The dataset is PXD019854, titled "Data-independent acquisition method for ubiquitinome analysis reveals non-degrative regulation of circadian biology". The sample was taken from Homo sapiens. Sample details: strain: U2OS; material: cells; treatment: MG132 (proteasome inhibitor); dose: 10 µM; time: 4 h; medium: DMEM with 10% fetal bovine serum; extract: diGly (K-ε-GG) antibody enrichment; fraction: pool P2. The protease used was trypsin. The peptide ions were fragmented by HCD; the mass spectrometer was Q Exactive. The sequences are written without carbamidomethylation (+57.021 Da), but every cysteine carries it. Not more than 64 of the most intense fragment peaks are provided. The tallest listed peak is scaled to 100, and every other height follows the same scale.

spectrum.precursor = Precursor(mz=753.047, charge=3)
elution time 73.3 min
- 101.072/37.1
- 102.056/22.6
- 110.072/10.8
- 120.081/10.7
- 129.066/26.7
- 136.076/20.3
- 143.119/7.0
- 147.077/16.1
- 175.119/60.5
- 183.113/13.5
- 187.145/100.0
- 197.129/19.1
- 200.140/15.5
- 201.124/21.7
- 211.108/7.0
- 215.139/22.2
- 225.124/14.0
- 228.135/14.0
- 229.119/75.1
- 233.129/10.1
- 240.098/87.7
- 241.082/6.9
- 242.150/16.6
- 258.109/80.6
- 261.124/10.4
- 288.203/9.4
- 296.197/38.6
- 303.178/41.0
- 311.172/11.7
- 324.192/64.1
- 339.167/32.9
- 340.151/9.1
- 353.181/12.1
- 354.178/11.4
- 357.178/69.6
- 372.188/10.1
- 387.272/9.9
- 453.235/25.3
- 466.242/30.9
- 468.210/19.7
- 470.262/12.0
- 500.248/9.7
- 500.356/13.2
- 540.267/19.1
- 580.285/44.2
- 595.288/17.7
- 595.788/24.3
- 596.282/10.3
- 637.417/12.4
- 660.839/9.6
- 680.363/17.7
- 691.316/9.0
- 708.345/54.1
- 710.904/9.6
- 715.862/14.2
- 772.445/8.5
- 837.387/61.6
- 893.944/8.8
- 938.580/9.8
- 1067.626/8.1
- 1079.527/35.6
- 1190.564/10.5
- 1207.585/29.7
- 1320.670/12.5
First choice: [Gln->pyro-Glu]-QLVEQVEQIQK[GG]EQNYQR - 99%
Molecular formula: C96H153N29O34
Theoretical neutral mass: 2256.1135 Da
Matched intensity: 76%
Protein: Transmembrane emp24 domain-containing protein 9 (TMED9, Q9BVK6)
Position in protein: 170-186
Organism: Homo sapiens
Precursor neutral mass: 2256.119 Da
Residues the ladder does not order: Q1-L2, Q5-V6, E7-Q8
Fragment annotation:
101.07 Q immonium
102.06 E immonium
136.08 Y immonium
175.12 y1
197.13 a2
200.14 int QV-CO
201.12 int VE-CO
211.11 int VE-H2O
225.12 b2
228.14 int QV
229.12 int VE
240.10 int EQ-H2O
242.15 int QI
258.11 int EQ
296.20 a3
303.18 y2
324.19 b3
339.17 int VEQ-H2O
354.18 int K[GG]E-H2O
357.18 int VEQ
372.19 int K[GG]E
453.24 b4
466.24 y3
470.26 int LVEQ
500.25 int QK[GG]E
540.27 y7 2+
580.29 y4
595.29 y8-H2O 2+
595.79 y8-NH3 2+
660.84 y9 2+
680.36 b6
691.32 y5-NH3
708.35 y5
715.86 y10-H2O 2+
837.39 y6
893.94 y13-H2O 2+
1079.53 y7
1190.56 y8-NH3
1207.59 y8
1320.67 y9